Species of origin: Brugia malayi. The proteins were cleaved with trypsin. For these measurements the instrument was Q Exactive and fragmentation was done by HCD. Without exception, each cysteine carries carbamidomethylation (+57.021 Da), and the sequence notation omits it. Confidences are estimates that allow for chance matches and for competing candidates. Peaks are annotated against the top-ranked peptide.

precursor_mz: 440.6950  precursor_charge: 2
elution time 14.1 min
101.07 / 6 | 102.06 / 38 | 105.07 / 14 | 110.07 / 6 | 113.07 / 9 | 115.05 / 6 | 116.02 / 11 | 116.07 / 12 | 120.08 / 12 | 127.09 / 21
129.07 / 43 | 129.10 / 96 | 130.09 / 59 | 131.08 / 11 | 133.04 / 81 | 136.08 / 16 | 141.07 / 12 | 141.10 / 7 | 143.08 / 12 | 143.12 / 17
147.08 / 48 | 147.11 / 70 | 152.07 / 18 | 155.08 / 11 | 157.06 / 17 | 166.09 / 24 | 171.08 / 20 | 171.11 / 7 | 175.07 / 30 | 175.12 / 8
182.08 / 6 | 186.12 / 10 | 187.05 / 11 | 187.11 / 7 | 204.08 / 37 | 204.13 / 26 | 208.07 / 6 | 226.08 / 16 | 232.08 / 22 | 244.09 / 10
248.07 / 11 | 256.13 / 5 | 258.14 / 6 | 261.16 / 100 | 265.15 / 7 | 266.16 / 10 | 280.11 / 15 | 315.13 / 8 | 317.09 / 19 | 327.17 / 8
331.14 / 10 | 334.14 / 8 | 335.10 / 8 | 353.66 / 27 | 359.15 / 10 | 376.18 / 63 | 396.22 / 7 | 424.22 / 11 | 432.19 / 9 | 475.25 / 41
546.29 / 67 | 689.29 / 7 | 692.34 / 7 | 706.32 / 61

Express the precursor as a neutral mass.
It comes to 879.375 Da, via (m/z − 1.00728) × 2.

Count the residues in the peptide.
Peptide length = 9 residues.

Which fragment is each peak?
261.16 y3, 129.10 y1-H2O, 133.04 Imm-C(cam), 147.11 y1, 546.29 y6, 376.18 y4, 706.32 y7, 130.09 y1-NH3, 147.08 a2, 475.25 y5, 204.08 int(CA-CO), 175.07 b2, 353.66 y7 2+, 204.13 y2, 232.08 int(CA), 317.09 b3-H2O, 143.12 int(AV-CO), 157.06 b2-H2O, 248.07 int(SC), 331.14 int(CAV), 186.12 y2-H2O, 359.15 y4-NH3, 335.10 b3, 689.29 y7-NH3, 171.11 int(AV), 187.11 y2-NH3, 115.05 int(GG)

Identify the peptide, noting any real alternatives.
SSCAVDGGK 99%

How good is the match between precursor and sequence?
theoretical_mz=440.6951; error=-0.2 ppm.